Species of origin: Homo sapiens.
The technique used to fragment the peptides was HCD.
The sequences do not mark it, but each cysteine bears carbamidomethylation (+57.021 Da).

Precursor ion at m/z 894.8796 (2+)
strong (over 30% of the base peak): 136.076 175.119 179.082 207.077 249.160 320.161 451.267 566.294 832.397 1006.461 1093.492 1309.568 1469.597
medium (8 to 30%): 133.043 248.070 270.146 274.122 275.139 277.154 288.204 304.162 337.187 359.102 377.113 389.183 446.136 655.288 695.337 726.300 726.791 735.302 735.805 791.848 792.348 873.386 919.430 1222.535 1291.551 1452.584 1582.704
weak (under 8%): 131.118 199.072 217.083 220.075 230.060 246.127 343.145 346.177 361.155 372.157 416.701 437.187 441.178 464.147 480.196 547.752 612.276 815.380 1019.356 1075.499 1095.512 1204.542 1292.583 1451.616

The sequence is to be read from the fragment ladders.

With a charge of 2+, the precursor at m/z 894.8796 amounts to 1787.745 Da as a neutral molecule.

y ladder from the C-terminus, baseline water + proton = 19.018:
y1 175.119: +156.101 = R
y2 288.204: +113.085 = L/I
y3 451.267: +163.063 = Y
y4 566.294: +115.027 = D
y5 695.337: +129.043 = E
y6 832.397: +137.060 = H
y7 919.430: +87.033 = S
y8 1006.461: +87.031 = S
y9 1093.492: +87.031 = S
y10 1222.535: +129.043 = E
y11 1309.568: +87.033 = S
y12 1469.597: +160.029 = C(+57.02)
Between the last y ion and the whole peptide (MH+): 319.15 = a gap that may be R + Y (this step gives no order)

For the b series, read from the N-terminus and start from a proton (1.007):
b1 207.077: +206.070 = Y with the terminal +43.01
b2 320.161: +113.084 = L/I
b3 480.196: +160.035 = C(+57.02)

So the match is (+43.01)-YICSESSSHEDYIR, and its mass works out to 1787.742 Da. The ladders do not distinguish L from I.

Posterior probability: 99%
Ions assigned:
- 207.077: b1+
- 179.082: a1+
- 1469.597: y12+
- 1093.492: y9+
- 1309.568: y11+
- 451.267: y3+
- 136.076: imm(Y)
- 1006.461: y8+
- 249.160: int. YI-CO
- 175.119: y1+
- 832.397: y6+
- 320.161: b2+
- 566.294: y4+
- 133.043: imm(C(cam))
- 1222.535: y10+
- 695.337: y5+
- 919.430: y7+
- 735.805: y12++ isotope
- 735.302: y12++
- 248.070: int. CS
- 359.102: int. CSE-H2O
- 274.122: int. IC
- 792.348: y13++ isotope
- 277.154: int. YI
- 655.288: y11++
- 1452.584: y12-NH3+
- 791.848: y13++
- 726.791: y12-NH3++
- 726.300: y12-H2O++
- 377.113: int. CSE
- 1291.551: y11-H2O+
- 288.204: y2+
- 220.075: int. CS-CO
- 230.060: int. CS-H2O
- 246.127: int. IC-CO
- 343.145: int. ICS-H2O
- 464.147: int. CSES
- 217.083: int. SE
- 199.072: int. SE-H2O
- 361.155: int. ICS
- 480.196: b3+